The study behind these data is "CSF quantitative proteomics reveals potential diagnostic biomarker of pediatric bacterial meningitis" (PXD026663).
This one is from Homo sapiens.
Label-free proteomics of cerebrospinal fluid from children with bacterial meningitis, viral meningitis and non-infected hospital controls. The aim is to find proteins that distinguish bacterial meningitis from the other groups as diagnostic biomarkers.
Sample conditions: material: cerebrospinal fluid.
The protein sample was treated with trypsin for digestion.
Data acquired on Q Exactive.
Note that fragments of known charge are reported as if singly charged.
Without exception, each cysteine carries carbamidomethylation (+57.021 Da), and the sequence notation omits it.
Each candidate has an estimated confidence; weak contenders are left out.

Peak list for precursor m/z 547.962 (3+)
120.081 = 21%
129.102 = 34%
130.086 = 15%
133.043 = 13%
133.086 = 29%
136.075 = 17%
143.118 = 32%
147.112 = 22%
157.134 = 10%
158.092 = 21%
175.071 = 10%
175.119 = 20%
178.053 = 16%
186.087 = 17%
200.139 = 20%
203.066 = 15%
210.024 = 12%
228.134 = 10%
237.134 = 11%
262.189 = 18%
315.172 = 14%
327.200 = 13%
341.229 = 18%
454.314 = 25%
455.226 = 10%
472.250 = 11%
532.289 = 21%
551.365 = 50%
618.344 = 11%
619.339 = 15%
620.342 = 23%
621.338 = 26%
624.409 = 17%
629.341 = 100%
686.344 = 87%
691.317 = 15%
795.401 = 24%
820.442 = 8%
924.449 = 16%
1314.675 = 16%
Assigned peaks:
y1	147.112
y5	691.317
b3	341.229
b4	454.314
b5	551.365
y1-H2O	129.102
y1-NH3	130.086
a2	157.134
immonium C(cam)	133.043
Leading candidate: ALRLPPTTTCQQQK (prob. 90%)
Mods: only the fixed ones | Elemental formula: C69H120N22O22S | Theoretical neutral mass: 1640.8668 Da | Intensity explained: 23% | Bonds covered: 5 of 13 | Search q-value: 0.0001 | Protein: Complement factor B (CFB, P00751) | Position in protein: 606-619 | Species: Homo sapiens | Neutral mass: 1640.864 Da | Order taken from the database: A1-R3, P6-T9, C10-Q13